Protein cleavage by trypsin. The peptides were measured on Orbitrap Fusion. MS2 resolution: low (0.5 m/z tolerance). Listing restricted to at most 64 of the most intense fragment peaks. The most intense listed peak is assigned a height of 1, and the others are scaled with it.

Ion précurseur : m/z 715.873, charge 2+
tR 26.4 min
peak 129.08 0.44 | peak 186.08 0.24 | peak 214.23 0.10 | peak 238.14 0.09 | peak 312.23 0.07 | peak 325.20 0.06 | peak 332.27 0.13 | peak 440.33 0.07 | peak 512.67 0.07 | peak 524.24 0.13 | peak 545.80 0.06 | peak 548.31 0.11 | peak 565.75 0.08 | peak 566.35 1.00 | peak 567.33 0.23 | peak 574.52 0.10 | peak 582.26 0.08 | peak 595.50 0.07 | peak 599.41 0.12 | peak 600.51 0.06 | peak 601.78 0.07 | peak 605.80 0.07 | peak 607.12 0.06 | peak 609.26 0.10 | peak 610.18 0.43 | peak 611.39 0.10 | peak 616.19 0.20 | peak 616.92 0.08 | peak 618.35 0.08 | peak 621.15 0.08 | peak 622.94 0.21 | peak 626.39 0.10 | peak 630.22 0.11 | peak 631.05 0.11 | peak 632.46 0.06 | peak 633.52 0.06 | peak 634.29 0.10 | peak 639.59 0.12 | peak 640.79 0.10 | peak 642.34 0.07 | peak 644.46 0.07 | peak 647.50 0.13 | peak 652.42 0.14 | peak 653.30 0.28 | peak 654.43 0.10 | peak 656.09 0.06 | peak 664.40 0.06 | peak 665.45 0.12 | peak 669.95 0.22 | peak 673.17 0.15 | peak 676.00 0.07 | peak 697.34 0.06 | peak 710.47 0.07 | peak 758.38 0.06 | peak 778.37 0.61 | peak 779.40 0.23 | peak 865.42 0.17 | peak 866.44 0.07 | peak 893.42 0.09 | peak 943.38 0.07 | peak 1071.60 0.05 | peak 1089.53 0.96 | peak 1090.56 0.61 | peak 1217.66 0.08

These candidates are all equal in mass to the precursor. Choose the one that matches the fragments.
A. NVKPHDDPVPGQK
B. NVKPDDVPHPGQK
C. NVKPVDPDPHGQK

The answer is C. Matched b and y ions per candidate: 6 for A, 8 for B and 11 for C.

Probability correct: 99%
Explained peaks: 332.27 -> y3 | 566.35 -> y5 | 778.37 -> y7 | 893.42 -> y8 | 1089.53 -> y10 | 1217.66 -> y11 | 609.26 -> y11^2+ | 214.23 -> b2 | 653.30 -> b6 | 865.42 -> b8 | 129.08 -> y1-18 | 548.31 -> y5-18 | 664.40 -> y6-17 | 325.20 -> b3-17 | 186.08 -> a2 | 567.33 -> y5 iso1 | 654.43 -> b6 iso1 | 779.40 -> y7 iso1 | 866.44 -> b8 iso1 | 1090.56 -> y10 iso1